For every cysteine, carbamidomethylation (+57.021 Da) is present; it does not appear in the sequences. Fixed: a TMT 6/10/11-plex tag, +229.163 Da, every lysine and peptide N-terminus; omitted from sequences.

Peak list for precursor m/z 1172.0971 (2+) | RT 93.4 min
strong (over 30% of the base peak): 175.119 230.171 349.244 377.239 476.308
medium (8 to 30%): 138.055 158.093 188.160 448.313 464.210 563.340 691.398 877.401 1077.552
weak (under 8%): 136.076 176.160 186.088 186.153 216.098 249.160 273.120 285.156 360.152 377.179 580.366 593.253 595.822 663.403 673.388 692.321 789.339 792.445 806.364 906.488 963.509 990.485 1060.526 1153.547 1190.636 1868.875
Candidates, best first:
#1 FVSQTNGNLYIANVESSDR, probability 99%
PTMs: only the fixed ones
Theoretical neutral mass: 2342.1705 Da
Precursor mass error: +3.9 ppm
Explained intensity: 90%
Bonds covered: 17 of 18
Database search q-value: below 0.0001
Source protein: Contactin-1 (Cntn1, P12960)
Protein positions: 188-206
Stretches of unproven order: S17-D18
Identified fragments: 175.119: y1, 377.179: y3, 464.210: y4, 593.253: y5, 692.321: y6, 806.364: y7, 877.401: y8, 990.485: y9, 1153.547: y10, 377.239: b1, 476.308: b2, 563.340: b3, 691.398: b4, 792.445: b5, 906.488: b6, 963.509: b7, 1077.552: b8, 1190.636: b9, 158.093: y1-NH3, 273.120: y2-NH3, 360.152: y3-NH3, 789.339: y7-NH3, 673.388: b4-H2O, 1060.526: b8-NH3, 349.244: a1, 448.313: a2, 663.403: a4, 186.088: internal-AN, 216.098: internal-SQ, 285.156: internal-GNL, 136.076: imm Y, 230.171: cleaved tag

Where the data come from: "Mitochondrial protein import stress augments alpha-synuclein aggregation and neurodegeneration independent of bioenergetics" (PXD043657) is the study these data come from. The sample analysed here came from Mus musculus. Peptides were produced with trypsin as the protease. MS/MS acquired on Orbitrap Fusion Lumos.